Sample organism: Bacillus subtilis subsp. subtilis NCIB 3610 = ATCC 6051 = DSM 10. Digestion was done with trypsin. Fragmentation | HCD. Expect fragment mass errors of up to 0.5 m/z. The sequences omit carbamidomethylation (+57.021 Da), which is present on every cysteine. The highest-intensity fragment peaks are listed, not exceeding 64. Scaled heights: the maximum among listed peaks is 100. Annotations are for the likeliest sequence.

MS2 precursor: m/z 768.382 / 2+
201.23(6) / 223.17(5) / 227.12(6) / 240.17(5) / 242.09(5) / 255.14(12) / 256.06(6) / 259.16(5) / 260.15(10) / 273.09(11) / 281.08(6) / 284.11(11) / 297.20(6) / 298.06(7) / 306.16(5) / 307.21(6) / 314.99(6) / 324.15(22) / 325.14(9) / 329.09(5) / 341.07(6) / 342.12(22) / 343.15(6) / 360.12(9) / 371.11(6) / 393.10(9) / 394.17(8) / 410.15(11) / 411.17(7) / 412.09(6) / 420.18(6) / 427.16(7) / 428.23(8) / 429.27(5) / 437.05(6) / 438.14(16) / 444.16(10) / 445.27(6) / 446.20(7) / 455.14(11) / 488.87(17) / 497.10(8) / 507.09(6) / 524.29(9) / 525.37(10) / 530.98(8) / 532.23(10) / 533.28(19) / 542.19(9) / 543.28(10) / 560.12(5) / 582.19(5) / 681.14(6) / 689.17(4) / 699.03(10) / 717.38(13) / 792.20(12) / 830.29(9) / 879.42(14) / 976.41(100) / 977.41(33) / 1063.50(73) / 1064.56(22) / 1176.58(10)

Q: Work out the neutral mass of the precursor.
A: 1534.749 Da, which is the difference m/z − 1.00728 multiplied by 2.

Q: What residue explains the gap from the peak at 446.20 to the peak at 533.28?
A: Delta = 87.08; match: serine (S) (residue mass 87.03).

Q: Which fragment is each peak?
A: 242.09 [y2-H2O], 255.14 [b3-H2O], 260.15 [y2], 273.09 [b3], 342.12 [b4-H2O], 360.12 [b4], 428.23 [y4-H2O], 446.20 [y4], 455.14 [b5-H2O], 488.87 [y10++], 532.23 [a6 or y11++], 533.28 [y5], 542.19 [b6-H2O], 543.28 [b6-NH3], 560.12 [b6], 717.38 [y7-H2O], 879.42 [y9], 976.41 [y10], 977.41 [y10 isotope], 1063.50 [y11], 1064.56 [y11 isotope], 1176.58 [y12]

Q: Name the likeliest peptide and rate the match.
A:
- GNTSLSPSGSDSSVIK [very high]

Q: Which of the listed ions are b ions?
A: b3, b4 and b6.

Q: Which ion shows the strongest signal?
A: m/z 976.41 = y10; the last 10 residues (PSGSDSSVIK), charge 1+.

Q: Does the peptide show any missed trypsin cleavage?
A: None were missed.